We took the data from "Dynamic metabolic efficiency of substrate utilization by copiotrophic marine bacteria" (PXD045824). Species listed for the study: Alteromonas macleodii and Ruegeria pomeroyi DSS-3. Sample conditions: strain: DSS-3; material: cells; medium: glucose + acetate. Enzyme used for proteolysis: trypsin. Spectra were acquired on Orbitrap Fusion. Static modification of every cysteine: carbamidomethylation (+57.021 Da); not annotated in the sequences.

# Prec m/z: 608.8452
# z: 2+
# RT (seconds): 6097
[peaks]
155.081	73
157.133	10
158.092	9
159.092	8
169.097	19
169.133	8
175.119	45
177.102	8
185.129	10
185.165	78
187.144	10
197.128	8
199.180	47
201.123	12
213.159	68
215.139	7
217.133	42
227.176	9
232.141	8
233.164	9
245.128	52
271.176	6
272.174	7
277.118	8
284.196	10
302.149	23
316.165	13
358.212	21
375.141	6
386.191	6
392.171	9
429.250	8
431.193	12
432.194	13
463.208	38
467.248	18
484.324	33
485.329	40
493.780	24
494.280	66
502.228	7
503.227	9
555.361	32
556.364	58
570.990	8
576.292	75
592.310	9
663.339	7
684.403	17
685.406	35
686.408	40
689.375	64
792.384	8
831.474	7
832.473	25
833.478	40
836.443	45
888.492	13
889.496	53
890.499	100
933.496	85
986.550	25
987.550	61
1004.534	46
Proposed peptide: VIAPFILACGR
Conf.: 0.99
Alternative assignments: none found
Modifications: only the fixed ones
Chemical formula: C56H93N15O13S
Calculated monoisotopic mass: 1215.6798 Da
Protein match: Alcohol dehydrogenase, zinc-containing (SPO1889, Q5LS79)
Protein's organism: Ruegeria pomeroyi
Precursor neutral mass: 1215.676 Da
Order not fixed by the main ion series: V1-I2
Labelled peaks: y1-NH3 158.092, y1 175.119, a2 185.165, b2 213.159, y2 232.141, b3 284.196, internal APF 316.165, internal PFI 358.212, y3-NH3 375.141, y3 392.171, internal IAPF 429.250, y4 463.208, y8 2+ 467.248, y5 576.292, y6 689.375, y7 836.443, y8 933.496, y9 1004.534